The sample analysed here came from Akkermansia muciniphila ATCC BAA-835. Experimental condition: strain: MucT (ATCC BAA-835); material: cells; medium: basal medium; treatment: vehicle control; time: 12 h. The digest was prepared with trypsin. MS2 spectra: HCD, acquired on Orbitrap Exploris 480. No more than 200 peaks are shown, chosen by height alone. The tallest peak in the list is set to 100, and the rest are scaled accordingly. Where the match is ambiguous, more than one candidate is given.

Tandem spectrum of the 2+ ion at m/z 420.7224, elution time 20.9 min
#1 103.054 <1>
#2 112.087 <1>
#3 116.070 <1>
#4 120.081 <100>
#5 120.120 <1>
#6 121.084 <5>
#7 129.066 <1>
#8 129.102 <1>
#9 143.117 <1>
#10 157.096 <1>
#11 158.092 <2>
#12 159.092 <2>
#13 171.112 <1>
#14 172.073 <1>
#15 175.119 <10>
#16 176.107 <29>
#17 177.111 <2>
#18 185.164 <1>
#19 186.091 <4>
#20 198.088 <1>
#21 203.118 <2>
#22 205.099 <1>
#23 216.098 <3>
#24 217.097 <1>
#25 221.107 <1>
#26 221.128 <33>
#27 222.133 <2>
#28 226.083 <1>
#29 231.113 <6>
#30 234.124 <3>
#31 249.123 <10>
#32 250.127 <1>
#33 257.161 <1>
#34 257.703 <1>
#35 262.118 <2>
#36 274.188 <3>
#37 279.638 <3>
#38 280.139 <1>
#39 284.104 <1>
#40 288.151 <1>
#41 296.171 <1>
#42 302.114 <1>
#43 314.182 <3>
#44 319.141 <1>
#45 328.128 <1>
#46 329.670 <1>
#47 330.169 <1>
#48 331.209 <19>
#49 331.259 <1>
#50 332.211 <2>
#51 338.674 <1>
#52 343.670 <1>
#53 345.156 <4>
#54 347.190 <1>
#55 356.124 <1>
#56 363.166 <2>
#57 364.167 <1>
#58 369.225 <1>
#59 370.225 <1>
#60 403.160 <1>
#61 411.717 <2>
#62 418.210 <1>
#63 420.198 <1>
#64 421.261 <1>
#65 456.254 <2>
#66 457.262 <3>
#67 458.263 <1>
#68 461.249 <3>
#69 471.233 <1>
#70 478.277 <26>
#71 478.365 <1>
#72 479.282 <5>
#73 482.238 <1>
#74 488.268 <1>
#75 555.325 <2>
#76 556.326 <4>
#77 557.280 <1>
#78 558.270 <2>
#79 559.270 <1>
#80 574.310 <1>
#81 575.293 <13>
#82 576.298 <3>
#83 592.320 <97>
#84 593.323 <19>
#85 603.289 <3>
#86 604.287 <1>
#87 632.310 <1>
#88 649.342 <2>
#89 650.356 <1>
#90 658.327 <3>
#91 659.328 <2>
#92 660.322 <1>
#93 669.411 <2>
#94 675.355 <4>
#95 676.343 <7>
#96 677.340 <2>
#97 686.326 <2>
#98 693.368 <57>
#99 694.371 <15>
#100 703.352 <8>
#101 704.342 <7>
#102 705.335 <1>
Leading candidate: FTNFGVR - 99%
Modified residues: none
Calculated monoisotopic mass: 839.4290 Da
Precursor mass error: +1.5 ppm
Backbone bonds with an ion: 6 of 6
Precursor neutral mass: 839.430 Da
Residues whose order the peaks leave open: none
Peak assignments:
* 112.09 = imm R-17
* 120.08 = imm F
* 121.08 = imm F M+1
* 129.10 = internal GV-28
* 157.10 = internal GV
* 158.09 = y1-17
* 175.12 = y1
* 198.09 = internal TN-18
* 205.10 = internal FG
* 216.10 = internal TN
* 221.13 = a2
* 222.13 = a2 M+1
* 231.11 = b2-18
* 234.12 = internal NF-28
* 249.12 = b2
* 250.13 = b2 M+1
* 257.16 = y2-17
* 262.12 = internal NF
* 274.19 = y2
* 288.15 = y5-17^2+
* 314.18 = y3-17
* 319.14 = internal NFG
* 331.21 = y3
* 332.21 = y3 M+1
* 338.67 = y6-17^2+
* 345.16 = b3-18
* 347.19 = y6^2+
* 363.17 = b3
* 364.17 = b3 M+1
* 411.72 = precursor-18^2+
* 418.21 = internal NFGV
* 461.25 = y4-17
* 478.28 = y4
* 479.28 = y4 M+1
* 575.29 = y5-17
* 576.30 = y5-17 M+1
* 592.32 = y5
* 593.32 = y5 M+1
* 675.36 = y6-18
* 676.34 = y6-17
* 677.34 = y6-17 M+1
* 693.37 = y6
* 694.37 = y6 M+1